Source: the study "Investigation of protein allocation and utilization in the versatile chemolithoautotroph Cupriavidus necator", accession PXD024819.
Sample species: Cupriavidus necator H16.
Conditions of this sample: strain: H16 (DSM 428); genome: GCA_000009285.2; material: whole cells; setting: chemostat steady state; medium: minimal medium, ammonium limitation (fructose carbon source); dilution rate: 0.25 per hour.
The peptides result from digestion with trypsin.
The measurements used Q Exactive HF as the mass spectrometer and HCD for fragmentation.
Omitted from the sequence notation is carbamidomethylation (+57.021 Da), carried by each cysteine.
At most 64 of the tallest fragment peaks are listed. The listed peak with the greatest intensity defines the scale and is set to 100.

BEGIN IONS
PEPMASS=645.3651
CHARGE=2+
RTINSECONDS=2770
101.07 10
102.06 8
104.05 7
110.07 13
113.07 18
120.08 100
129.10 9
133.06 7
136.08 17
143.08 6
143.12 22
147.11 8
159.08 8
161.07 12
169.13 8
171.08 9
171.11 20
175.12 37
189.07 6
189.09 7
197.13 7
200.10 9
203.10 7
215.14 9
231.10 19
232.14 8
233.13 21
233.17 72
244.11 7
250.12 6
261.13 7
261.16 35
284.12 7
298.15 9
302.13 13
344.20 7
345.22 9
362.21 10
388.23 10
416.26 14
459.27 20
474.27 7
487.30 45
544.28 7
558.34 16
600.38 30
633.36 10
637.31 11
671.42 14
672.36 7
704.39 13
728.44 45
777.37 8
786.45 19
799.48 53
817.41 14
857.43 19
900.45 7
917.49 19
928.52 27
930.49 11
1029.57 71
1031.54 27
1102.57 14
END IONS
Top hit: FLTEAQIAAAVR
Estimated confidence: 0.99
Modifications: none
Chemical formula: C58H96N16O17
Calculated monoisotopic mass: 1288.7139 Da
Error: +1.3 ppm
Intensity explained: 62%
Cleavages seen: 9 of 11
Organism: Cupriavidus necator
Stretches of unproven order: F1-L2, A10-V11
Annotated peaks: F immonium 120.08; a2 233.17; y10 1029.57; y8 799.48; y7 728.44; y5 487.30; y1 175.12; b2 261.16; y6 600.38; y9 928.52; AV-CO internal 143.12; AV internal 171.11; TE internal 231.10; y4 416.26; TEA internal 302.13; b3 362.21; Q immonium 101.07; AQ internal 200.10; y3 345.22; LT internal 215.14; E immonium 102.06; TE-CO internal 203.10; TEA-H2O internal 284.12; LT-H2O internal 197.13; b5-H2O 544.28; b3-H2O 344.20; AA internal 143.08